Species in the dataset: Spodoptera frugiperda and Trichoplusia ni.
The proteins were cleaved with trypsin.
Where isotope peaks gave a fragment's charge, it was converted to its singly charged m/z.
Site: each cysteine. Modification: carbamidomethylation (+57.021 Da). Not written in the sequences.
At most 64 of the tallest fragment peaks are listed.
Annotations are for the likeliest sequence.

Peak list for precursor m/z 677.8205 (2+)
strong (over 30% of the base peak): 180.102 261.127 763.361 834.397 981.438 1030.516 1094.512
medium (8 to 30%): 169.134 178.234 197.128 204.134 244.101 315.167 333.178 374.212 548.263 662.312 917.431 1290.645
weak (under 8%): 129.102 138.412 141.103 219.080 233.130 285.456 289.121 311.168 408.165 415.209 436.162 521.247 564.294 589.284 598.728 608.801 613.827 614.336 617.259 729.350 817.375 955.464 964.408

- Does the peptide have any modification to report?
  Yes. The peptide carries the following: oxidation on M2 and oxidation on M4.

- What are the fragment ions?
  834.397 y8
1030.516 y10-64
261.127 b2
1094.512 y10
981.438 y9
763.361 y7
917.431 y9-64
204.134 y2
374.212 b3
548.263 y5
197.128 b2-64
662.312 y6
333.178 y3
315.167 y3-18
233.130 a2
408.165 internal M(ox)LM(ox)
817.375 y8-17
129.102 y1-18
521.247 b4
964.408 y9-17
219.080 internal M(ox)A

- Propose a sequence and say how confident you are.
  LM(ox)LM(ox)ATNSQEGK [very strong]

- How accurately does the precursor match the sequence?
  The theoretical value, m/z 677.8207, yields a relative error of -0.3 ppm.

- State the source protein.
  NADPH--cytochrome P450 reductase (LOC118266656, A0A9R0EID6, Spodoptera frugiperda), residues 415 to 426 (other genes whose proteins hold it: 2).